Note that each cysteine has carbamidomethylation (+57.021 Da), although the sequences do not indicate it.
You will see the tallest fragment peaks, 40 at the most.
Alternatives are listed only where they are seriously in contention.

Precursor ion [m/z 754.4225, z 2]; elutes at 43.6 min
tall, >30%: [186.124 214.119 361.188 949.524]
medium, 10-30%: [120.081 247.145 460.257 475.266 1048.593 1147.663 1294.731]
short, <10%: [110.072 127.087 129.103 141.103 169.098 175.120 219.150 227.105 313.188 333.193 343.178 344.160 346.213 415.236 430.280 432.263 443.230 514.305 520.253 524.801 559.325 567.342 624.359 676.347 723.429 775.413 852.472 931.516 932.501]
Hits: {"NVFVVPEVGHGVVR": "confident"}
Mods: none; Calculated mass: 1506.8307 Da; Bond coverage: 10 of 13; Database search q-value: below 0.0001; Observed mass: 1506.830 Da; Order not shown by the fragments: N1-V2, G11-V13
Annotated peaks: immonium H 110.072, immonium F 120.081, y1 175.120, a2 186.124, b2 214.119, internal VF-28 219.150, internal PE 227.105, internal VF 247.145, a3 333.193, b3-18 343.178, b3-17 344.160, internal VFV 346.213, b3 361.188, y4 430.280, a4 432.263, b4-17 443.230, b4 460.257, y9^2 475.266, internal PEVGH 520.253, y10^2 524.801, b5 559.325, y5 567.342, y6 624.359, y7 723.429, y8 852.472, y9-18 931.516, y9-17 932.501, y9 949.524, y10 1048.593, y11 1147.663, y12 1294.731

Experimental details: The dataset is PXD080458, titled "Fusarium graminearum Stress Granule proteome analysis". The sample material stems from Fusarium graminearum. Stress granule-enriched fraction separated by SDS-PAGE; bands excised and trypsin digested; EASY-nLC-1000 with PepMap C18, 90 min gradient; Q Exactive, positive mode, data-dependent top-10 HCD. Experimental condition: extract: stress granule-enriched fraction. For digestion, trypsin was used. Recorded on Q Exactive.